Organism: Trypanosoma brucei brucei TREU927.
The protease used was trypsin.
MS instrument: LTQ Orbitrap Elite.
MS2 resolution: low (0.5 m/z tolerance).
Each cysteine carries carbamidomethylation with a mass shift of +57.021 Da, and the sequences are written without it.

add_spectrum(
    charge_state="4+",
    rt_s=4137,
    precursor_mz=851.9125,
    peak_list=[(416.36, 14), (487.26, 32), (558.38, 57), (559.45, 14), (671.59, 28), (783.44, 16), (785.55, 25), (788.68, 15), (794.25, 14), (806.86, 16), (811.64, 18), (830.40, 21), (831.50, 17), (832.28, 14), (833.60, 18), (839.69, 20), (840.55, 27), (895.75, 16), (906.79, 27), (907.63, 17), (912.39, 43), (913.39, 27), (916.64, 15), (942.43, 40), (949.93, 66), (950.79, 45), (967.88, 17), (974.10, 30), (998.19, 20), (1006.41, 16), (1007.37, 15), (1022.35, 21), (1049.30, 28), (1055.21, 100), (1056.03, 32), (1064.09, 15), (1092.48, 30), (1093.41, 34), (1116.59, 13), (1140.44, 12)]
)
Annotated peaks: none
Leading candidate: unidentified
Observed mass: 3403.621 Da